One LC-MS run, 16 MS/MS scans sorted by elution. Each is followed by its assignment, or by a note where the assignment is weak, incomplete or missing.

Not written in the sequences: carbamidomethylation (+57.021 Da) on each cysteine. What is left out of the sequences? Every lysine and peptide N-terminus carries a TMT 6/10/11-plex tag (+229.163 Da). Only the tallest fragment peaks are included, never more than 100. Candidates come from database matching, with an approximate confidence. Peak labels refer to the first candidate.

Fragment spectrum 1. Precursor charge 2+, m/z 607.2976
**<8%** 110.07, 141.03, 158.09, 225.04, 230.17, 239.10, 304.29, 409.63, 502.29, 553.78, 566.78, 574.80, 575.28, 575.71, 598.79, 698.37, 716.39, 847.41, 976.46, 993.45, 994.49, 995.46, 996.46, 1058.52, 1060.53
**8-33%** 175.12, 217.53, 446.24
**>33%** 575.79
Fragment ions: -
Peptide call: unidentified
Precursor neutral mass: 1212.581 Da

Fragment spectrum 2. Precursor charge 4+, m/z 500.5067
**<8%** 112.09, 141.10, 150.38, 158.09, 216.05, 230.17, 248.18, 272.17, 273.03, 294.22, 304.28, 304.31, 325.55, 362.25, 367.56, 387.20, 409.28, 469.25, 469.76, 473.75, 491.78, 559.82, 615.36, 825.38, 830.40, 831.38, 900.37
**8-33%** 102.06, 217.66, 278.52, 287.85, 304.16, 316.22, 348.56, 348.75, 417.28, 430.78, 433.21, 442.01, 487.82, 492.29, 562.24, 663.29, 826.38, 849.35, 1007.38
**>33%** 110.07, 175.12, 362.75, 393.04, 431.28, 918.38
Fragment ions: -
Peptide call: no confident match
Precursor neutral mass: 1997.998 Da

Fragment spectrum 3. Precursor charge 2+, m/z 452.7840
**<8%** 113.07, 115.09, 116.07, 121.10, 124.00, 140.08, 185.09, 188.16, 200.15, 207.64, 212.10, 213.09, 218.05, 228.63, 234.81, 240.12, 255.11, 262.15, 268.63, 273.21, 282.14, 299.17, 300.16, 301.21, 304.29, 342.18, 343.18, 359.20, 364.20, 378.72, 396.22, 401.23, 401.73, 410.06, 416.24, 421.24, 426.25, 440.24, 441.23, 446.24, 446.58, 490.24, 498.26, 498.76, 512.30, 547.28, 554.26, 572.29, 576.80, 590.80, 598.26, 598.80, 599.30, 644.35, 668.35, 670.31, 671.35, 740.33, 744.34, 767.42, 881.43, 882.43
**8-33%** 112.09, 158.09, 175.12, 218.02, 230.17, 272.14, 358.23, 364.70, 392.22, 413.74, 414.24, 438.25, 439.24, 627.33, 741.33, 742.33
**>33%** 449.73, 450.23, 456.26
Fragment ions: -
Peptide call: no confident match
Precursor neutral mass: 903.553 Da

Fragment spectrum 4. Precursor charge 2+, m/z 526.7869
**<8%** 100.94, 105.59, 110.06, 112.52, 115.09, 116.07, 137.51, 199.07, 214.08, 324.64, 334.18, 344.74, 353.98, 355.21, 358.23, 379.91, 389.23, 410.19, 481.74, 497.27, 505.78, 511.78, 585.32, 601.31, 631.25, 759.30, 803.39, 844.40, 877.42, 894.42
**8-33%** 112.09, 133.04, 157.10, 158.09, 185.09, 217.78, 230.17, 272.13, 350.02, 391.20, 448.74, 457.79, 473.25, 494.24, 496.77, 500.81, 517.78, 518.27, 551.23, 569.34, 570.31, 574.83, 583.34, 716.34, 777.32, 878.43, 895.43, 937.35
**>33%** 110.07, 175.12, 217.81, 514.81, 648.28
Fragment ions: -
Peptide call: unknown
Precursor neutral mass: 1051.559 Da

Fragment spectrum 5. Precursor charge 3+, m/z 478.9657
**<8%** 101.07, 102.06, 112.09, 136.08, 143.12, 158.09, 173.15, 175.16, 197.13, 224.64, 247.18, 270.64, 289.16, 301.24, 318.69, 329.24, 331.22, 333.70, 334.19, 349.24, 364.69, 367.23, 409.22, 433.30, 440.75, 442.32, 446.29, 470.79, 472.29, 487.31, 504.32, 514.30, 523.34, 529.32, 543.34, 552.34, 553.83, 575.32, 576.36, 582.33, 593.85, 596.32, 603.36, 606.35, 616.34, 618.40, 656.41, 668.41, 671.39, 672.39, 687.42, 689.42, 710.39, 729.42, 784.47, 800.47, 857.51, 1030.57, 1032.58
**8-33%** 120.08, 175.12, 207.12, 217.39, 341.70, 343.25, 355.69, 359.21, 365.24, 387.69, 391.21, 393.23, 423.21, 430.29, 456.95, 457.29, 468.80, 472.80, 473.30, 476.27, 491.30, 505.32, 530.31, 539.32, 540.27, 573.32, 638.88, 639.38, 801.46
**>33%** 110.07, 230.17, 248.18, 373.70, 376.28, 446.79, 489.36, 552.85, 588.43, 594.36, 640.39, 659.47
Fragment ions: -
Peptide call: unknown
Precursor neutral mass: 1433.875 Da

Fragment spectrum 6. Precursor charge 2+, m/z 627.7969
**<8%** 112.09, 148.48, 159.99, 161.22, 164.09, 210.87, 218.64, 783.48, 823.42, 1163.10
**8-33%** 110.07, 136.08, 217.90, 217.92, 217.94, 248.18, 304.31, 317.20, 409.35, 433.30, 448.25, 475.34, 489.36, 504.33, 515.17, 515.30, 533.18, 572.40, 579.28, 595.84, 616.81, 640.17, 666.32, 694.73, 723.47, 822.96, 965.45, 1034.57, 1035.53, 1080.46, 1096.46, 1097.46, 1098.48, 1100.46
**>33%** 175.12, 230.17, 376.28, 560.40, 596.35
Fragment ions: 175.12 y1 +R | 317.20 b1 +S | 448.25 b2 +M | 579.28 b3 +M | 666.32 b4 +S | 965.45 b7 +PMA | 1080.46 b8 +D | 112.09 Imm-R-17 | 230.17 cleaved tag
Peptide call: SMMSPMADR
Certainty: 75%
Lower-ranked matches: something unlisted (25%)
Precursor neutral mass: 1253.579 Da

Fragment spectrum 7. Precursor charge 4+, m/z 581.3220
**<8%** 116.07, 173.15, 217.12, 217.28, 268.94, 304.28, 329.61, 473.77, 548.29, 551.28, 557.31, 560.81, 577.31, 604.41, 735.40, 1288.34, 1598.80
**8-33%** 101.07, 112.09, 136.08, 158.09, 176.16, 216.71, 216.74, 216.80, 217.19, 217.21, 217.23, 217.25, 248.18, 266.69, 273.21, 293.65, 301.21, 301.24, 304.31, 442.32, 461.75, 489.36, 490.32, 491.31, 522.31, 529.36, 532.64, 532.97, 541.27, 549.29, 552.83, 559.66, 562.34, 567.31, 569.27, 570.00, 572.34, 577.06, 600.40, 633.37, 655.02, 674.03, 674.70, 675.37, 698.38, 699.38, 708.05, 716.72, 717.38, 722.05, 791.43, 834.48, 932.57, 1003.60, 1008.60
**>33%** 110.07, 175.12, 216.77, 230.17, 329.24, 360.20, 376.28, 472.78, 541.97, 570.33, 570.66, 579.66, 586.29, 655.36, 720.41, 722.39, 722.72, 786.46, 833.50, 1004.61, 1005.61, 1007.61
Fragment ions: -
Peptide call: unidentified
Precursor neutral mass: 2321.259 Da

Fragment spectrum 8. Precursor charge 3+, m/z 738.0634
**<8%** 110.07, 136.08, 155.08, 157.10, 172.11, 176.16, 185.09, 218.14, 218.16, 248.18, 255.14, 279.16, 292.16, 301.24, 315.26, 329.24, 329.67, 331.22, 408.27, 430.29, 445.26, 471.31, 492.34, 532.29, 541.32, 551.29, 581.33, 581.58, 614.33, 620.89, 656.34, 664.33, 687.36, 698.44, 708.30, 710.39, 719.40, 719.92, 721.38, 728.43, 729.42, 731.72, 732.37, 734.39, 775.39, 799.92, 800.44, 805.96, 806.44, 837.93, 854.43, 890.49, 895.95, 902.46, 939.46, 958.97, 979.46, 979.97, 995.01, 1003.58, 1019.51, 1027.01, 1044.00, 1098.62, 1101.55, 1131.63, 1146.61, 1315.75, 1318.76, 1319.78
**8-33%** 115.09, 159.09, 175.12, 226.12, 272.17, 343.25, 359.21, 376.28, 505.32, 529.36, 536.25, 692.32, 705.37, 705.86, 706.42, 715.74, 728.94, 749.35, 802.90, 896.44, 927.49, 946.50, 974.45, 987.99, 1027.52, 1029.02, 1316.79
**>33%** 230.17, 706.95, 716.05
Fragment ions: 376.28 y1 +K | 505.32 y2 +E | 1101.55 y8 | 551.29 y8^2 | 799.92 y12^2 | 927.49 y15^2 +PAS | 359.21 b1 +E | 614.33 b4 +PAS | 854.43 b14^2 | 331.22 a1 | 230.17 cleaved tag
Peptide call: EPASPPFRPGPETDEK
Certainty: 30%
Lower-ranked matches: something unlisted (70%)
Precursor neutral mass: 2211.168 Da

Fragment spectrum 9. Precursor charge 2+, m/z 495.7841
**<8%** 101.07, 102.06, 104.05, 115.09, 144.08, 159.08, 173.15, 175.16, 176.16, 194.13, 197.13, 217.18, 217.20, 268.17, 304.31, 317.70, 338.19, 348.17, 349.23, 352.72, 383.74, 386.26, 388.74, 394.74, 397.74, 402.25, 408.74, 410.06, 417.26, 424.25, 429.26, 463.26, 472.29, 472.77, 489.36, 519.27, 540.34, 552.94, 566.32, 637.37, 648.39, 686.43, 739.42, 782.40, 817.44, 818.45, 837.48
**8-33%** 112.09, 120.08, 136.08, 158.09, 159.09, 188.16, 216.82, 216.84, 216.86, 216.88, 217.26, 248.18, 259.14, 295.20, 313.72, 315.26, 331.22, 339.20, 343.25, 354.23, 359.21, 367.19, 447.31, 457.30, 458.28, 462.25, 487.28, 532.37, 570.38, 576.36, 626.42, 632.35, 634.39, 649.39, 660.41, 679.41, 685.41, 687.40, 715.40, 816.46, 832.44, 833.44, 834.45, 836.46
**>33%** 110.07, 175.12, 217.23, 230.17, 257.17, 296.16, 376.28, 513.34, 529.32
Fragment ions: 175.12 y1 +R | 462.25 y4 +MVG | 519.27 y5 +G | 632.35 y6 +L | 359.21 b1 +E | 472.29 b2 +L | 529.32 b3 +G | 158.09 y1-17 | 331.22 a1 | 102.06 Imm-E | 104.05 Imm-M | 112.09 Imm-R-17 | 230.17 cleaved tag
Peptide call: ELGMVGR
Certainty: 40%
Lower-ranked matches: something unlisted (60%)
Precursor neutral mass: 989.554 Da

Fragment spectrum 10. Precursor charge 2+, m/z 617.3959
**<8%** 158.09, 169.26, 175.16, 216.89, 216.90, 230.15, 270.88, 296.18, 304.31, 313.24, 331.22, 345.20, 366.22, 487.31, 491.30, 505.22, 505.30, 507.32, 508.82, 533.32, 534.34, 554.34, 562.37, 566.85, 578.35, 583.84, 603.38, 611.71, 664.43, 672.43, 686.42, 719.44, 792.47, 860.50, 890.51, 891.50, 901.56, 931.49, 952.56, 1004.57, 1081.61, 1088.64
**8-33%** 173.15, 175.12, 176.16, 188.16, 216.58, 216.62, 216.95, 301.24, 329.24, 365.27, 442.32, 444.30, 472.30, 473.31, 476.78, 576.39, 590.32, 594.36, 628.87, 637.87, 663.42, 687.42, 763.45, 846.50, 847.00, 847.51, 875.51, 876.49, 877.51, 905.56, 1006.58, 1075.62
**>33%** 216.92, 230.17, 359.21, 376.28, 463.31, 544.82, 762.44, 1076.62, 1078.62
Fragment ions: 376.28 y1 +K | 463.31 y2 +S | 562.37 y3 +V | 792.47 y5 +TE | 905.56 y6 +I | 329.24 b1 +V | 442.32 b2 +I | 672.43 b4 +TE | 301.24 a1 | 230.17 cleaved tag
Peptide call: VITEVSK
Certainty: 15%
Lower-ranked matches: VLTEVSK (15%); something unlisted (70%)
The I/L forms fit the peaks equally well.
Precursor neutral mass: 1232.777 Da

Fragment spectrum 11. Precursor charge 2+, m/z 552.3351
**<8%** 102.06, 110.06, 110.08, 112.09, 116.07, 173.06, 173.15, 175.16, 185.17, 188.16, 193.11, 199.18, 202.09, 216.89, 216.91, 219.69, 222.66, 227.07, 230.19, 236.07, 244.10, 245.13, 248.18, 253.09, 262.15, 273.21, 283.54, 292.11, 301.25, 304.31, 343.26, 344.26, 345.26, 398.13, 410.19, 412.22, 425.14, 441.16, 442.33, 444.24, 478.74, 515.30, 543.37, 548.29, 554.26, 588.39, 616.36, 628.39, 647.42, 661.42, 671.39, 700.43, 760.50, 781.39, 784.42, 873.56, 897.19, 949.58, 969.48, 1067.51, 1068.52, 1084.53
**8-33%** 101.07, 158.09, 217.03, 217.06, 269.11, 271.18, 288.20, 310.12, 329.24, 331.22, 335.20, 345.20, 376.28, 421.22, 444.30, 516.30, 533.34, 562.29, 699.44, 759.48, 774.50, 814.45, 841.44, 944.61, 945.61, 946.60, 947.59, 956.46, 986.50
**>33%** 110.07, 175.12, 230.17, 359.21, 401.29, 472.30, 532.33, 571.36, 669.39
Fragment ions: -
Peptide call: unknown
Precursor neutral mass: 1102.656 Da
Some peaks fit a peptide that may have been co-isolated: EIVQDGDHMIIR (3+, m/z 552.30): 175.12 y1 | 288.20 y2 | 401.29 y3 | 472.30 b2 | 532.33 y4 | 571.36 b3 | 669.39 y5 | 784.42 y6 | 814.45 b5 | 841.44 y7 | 956.46 y8 | 986.50 b7

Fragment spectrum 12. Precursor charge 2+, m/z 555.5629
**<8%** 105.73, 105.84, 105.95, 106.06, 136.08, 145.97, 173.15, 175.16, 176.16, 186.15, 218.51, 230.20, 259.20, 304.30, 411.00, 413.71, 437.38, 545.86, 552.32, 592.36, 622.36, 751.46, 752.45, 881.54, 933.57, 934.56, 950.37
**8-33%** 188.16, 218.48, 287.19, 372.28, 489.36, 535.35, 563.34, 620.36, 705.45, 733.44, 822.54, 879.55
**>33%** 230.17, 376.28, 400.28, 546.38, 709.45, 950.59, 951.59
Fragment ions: -
Peptide call: no confident match
Precursor neutral mass: 1109.111 Da

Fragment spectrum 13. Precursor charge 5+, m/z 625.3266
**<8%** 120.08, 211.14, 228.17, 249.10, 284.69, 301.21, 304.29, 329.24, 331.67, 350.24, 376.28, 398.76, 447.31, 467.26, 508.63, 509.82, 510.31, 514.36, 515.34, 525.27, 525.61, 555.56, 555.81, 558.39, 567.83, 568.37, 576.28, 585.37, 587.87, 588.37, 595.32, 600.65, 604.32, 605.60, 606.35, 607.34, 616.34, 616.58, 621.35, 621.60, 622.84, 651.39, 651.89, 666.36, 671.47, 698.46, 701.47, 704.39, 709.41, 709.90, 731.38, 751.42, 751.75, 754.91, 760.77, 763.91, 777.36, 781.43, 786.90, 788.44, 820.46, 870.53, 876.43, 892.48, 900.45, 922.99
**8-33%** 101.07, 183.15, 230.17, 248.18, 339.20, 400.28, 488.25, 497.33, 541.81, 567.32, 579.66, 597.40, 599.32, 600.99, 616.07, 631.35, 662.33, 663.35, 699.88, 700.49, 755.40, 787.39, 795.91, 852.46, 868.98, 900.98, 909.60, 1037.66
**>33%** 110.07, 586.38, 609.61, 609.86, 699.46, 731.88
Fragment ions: -
Peptide call: not identified
Precursor neutral mass: 3121.597 Da

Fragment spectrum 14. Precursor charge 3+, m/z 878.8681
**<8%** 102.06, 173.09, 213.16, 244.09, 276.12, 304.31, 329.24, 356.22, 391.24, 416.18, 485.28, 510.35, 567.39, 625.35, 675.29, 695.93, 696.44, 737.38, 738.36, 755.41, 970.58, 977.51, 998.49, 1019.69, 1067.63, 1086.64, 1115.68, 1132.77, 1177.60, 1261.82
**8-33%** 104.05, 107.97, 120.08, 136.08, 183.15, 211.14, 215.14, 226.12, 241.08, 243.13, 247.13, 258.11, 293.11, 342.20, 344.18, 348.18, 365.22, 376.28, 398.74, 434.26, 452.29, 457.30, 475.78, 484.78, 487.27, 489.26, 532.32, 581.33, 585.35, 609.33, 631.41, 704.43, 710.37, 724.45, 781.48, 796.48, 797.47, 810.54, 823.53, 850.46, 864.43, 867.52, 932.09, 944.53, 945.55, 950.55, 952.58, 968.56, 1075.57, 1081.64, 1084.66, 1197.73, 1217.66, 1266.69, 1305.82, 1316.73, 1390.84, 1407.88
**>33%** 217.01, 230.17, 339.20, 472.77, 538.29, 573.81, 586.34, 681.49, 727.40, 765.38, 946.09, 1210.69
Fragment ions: -
Peptide call: no confident match
Precursor neutral mass: 2633.582 Da

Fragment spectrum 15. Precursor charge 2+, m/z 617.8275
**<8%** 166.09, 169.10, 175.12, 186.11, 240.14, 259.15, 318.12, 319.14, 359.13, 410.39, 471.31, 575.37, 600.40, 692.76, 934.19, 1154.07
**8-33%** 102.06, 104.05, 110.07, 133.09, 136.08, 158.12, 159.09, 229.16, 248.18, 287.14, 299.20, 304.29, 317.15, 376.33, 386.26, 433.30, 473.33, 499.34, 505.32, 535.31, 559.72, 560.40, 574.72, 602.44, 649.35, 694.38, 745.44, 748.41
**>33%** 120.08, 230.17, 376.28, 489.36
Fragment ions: -
Peptide call: not identified
Precursor neutral mass: 1233.640 Da

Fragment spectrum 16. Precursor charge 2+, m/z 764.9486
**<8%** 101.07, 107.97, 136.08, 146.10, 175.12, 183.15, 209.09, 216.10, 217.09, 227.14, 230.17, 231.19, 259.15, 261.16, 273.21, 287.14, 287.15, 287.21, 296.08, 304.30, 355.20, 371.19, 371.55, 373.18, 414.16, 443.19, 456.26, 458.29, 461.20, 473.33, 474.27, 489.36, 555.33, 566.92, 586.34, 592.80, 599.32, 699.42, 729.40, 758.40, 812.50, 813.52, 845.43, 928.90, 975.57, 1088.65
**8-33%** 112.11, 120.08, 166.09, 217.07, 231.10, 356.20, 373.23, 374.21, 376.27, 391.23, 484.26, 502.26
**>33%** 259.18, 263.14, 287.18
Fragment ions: -
Peptide call: none found
Precursor neutral mass: 1527.883 Da

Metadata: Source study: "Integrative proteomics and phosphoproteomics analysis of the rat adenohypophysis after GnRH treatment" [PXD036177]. The sample under study is from Rattus norvegicus. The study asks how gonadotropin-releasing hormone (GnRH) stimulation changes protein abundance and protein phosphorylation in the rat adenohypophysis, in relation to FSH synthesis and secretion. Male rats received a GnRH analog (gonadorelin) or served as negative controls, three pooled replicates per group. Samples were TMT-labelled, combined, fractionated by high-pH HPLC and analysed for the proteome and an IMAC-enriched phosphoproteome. Sample details: material: adenohypophysis; multiplexed conditions: negative control and GnRH (gonadorelin) treated. Enzymatic digestion was performed using trypsin. The fragmentation method was HCD, and the measurements were made on Q Exactive HF.